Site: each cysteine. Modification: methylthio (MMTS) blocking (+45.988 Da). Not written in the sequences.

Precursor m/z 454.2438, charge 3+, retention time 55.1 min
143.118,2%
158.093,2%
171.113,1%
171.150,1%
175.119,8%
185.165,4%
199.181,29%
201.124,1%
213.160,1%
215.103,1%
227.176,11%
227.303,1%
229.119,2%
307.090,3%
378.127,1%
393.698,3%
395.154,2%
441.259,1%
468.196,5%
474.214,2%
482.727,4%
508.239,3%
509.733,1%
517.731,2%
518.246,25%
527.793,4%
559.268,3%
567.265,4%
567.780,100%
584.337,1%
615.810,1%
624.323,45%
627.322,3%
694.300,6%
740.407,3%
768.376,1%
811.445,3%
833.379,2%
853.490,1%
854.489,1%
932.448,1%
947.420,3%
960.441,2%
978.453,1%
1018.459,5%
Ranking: {"ILVANRGEIACR": 0.99}
Modifications: only the fixed ones | Monoisotopic mass: 1359.7115 Da | Mass error: -1.4 ppm | Bond coverage: 8 of 11
Identified fragments:
VA-CO internal	143.118
y1-NH3	158.093
VA internal	171.113
y1	175.119
LV-CO internal	185.165
a2	199.181
LV internal	213.160
b2	227.176
y2-NH3	307.090
y3-NH3	378.127
y3	395.154
VANR internal	441.259
y8-NH3(2+)	474.214
y8(2+)	482.727
y4	508.239
y9-NH3(2+)	509.733
y9(2+)	518.246
y10-NH3(2+)	559.268
y10(2+)	567.780
y11-NH3(2+)	615.810
y11(2+)	624.323
y6	694.300
y7-NH3	833.379
b8	853.490
b8 13C	854.489
y8-NH3	947.420
y9-NH3	1018.459

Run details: The sample was taken from Arabidopsis thaliana. Sample details: strain: Col-0; material: seedlings, 7-day-old; extract: streptavidin pull-down of biotinylated proteins, on-bead trypsin digest. Digest: trypsin. The mass spectrometer used was Orbitrap Exploris 480, with HCD as the fragmentation method.